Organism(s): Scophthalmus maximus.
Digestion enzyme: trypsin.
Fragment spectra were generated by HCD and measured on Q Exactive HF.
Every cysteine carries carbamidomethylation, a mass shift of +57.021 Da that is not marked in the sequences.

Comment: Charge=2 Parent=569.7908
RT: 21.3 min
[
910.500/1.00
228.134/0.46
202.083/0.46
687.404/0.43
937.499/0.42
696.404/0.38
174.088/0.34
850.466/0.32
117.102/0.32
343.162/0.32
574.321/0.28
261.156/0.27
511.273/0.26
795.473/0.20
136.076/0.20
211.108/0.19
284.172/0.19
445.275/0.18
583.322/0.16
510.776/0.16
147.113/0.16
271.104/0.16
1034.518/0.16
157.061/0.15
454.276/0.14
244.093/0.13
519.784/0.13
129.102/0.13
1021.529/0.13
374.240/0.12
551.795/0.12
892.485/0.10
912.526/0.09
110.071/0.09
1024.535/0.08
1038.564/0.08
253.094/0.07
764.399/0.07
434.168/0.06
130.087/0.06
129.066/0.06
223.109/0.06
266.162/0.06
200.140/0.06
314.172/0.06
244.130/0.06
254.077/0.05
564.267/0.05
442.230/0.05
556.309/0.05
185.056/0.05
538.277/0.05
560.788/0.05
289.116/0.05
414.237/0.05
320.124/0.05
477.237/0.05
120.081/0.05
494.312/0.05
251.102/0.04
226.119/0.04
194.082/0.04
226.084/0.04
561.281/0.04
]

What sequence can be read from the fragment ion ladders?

The precursor ion at m/z 569.7908 carries charge 2+, so its neutral mass is 1137.567 Da.

Series: y; read from: C-terminus; start: water plus a proton (19.018):
y1 147.113: +128.095 = K
y2 261.156: +114.043 = N
y3 374.240: +113.084 = L/I
y4 445.275: +71.035 = A
y5 574.321: +129.046 = E
y6 687.404: +113.083 = L/I
y7 850.466: +163.062 = Y
y8 937.499: +87.033 = S
y9 1024.535: +87.036 = S
Between the last y ion and the whole peptide (MH+): 114.04 = N

b fragments, read from the N-terminus, starting with one proton (1.007):
b2 202.083: +201.076 = a gap that may be N + S (this step gives no order)
b3 289.116: +87.033 = S

Match: NSSYLEAINK, calculated mass 1137.567 Da. The ladders do not distinguish L from I.

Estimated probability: 99%
Identified fragments: b2 (202.083), y6 (687.404), y8 (937.499), a2 (174.088), y7 (850.466), y5 (574.321), y2 (261.156), imm(Y) (136.076), y4 (445.275), y1 (147.113), b3-18 (271.104), y1-18 (129.102), y3 (374.240), y9 (1024.535), b4-18 (434.168), y1-17 (130.087), internal-LEA (314.172), y2-17 (244.130), y5-18 (556.309), b2-17 (185.056), prec-18(2+) (560.788), b3 (289.116), internal-YLEA (477.237), prec-17(2+) (561.281)
Likely interfering peptide: VQDVLEGLHK [z=2] - b2 (228.134), y2 (284.172), b3 (343.162), b4 (442.230), y4 (454.276), y5 (583.322), y6 (696.404), y7 (795.473), y8 (910.500), y9 (1038.564)